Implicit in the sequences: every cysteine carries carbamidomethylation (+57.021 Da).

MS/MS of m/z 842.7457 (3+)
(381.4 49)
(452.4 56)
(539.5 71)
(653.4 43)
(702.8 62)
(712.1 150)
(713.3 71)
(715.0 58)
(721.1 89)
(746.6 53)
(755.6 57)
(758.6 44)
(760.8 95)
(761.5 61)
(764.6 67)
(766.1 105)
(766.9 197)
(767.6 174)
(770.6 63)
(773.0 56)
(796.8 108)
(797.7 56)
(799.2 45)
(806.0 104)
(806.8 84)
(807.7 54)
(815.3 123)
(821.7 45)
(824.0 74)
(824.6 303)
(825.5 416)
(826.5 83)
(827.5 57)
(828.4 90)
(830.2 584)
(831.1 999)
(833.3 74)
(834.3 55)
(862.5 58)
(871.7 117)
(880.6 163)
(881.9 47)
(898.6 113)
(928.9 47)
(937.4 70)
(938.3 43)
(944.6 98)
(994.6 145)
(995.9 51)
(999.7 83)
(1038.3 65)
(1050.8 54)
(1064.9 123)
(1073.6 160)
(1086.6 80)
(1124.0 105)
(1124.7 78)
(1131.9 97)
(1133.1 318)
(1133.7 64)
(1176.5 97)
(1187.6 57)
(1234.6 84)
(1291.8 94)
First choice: IPHSVSDTSAAATTTSTMNNSALSR[+6.0201] (prob. 90%)
Modifications: a heavy SILAC label on R25
Monoisotopic mass: 2525.2123 Da
Precursor error: +1.2 ppm
Share of listed intensity explained: 26%
Source protein: ATF/CREB activator 2 (CST6, P40535)
Residues: 36-60
Species: Saccharomyces cerevisiae
Neutral mass: 2525.215 Da
Explained peaks:
(381.4 49) = y3
(452.4 56) = y4
(539.5 71) = y5
(653.4 43) = y6
(702.8 62) = unknown
(712.1 150) = b15-H2O^2+
(713.3 71) = unknown
(715.0 58) = unknown
(721.1 89) = b15^2+
(746.6 53) = unknown
(755.6 57) = unknown
(758.6 44) = unknown
(760.8 95) = unknown
(761.5 61) = unknown
(764.6 67) = b16^2+
(766.1 105) = unknown
(766.9 197) = unknown
(767.6 174) = y7
(770.6 63) = unknown
(773.0 56) = unknown
(796.8 108) = unknown
(797.7 56) = unknown
(799.2 45) = unknown
(806.0 104) = b17-H2O^2+
(806.8 84) = unknown
(807.7 54) = unknown
(815.3 123) = b17^2+
(821.7 45) = unknown
(824.0 74) = unknown
(824.6 303) = unknown
(825.5 416) = unknown
(826.5 83) = unknown
(827.5 57) = unknown
(828.4 90) = unknown
(830.2 584) = unknown
(831.1 999) = unknown
(833.3 74) = unknown
(834.3 55) = unknown
(862.5 58) = unknown
(871.7 117) = b18-H2O^2+
(880.6 163) = b18^2+ or y8-H2O
(881.9 47) = unknown
(898.6 113) = y8
(928.9 47) = unknown
(937.4 70) = unknown
(938.3 43) = unknown
(944.6 98) = y19-H2O^2+
(994.6 145) = b20^2+
(995.9 51) = unknown
(999.7 83) = y9
(1038.3 65) = unknown
(1050.8 54) = unknown
(1064.9 123) = unknown
(1073.6 160) = b22^2+
(1086.6 80) = y10
(1124.0 105) = unknown
(1124.7 78) = unknown
(1131.9 97) = unknown
(1133.1 318) = unknown
(1133.7 64) = unknown
(1176.5 97) = unknown
(1187.6 57) = y11
(1234.6 84) = unknown
(1291.8 94) = unknown

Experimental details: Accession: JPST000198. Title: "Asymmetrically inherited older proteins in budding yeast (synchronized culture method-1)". The sample originates from Saccharomyces cerevisiae. The study looks for older proteins that are asymmetrically kept by budding yeast mother cells during division. Cells were synchronized in G1 with alpha-factor mating pheromone, then grown through one cycle while newly made proteins were labelled with a stable isotope amino acid. Mother and daughter cells were then separated and analysed in three datasets, each split into fractions. The sample: material: mother cells; treatment: alpha-factor synchronization; time: one cell cycle after G1 release; fraction: fraction 16. The digest was prepared with trypsin. Measured on LTQ Orbitrap. Fragment tolerance: 0.5 m/z.